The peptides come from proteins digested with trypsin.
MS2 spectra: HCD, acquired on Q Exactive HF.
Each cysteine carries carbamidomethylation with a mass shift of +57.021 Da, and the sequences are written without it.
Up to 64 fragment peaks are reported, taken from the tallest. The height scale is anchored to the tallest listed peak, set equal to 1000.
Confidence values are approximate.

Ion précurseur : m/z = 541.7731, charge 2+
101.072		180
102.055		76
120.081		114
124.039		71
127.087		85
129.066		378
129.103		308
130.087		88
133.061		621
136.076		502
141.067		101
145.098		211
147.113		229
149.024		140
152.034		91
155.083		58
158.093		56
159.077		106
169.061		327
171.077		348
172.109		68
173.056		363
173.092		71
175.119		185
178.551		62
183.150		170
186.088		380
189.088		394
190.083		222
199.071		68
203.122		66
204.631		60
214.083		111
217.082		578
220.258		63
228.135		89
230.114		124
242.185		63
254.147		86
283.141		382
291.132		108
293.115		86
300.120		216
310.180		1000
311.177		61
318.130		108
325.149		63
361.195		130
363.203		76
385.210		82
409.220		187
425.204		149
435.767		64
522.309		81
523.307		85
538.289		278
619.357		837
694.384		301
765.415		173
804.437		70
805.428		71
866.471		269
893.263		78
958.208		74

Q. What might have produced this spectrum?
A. TDTAGVIDYK
Posterior probability: 0.99

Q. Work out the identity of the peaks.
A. 101.072 is internal AG-CO, 129.066 is internal AG, 129.103 is y1-H2O, 130.087 is y1-NH3, 136.076 is immonium Y, 145.098 is internal TA-CO, 147.113 is y1, 155.083 is internal TA-H2O, 173.092 is internal TA, 189.088 is a2, 199.071 is b2-H2O, 217.082 is b2, 228.135 is internal AGV, 230.114 is internal TAG, 300.120 is b3-H2O, 310.180 is y2, 318.130 is b3, 385.210 is internal GVID, 425.204 is y3, 538.289 is y4, 694.384 is y6, 765.415 is y7, 866.471 is y8

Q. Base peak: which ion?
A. The identity of the m/z 310.180 peak is y2: the last 2 residues (YK), charge 1+.

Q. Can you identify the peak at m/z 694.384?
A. That peak, m/z 694.384, is y6: the last 6 residues (GVIDYK), charge 1+.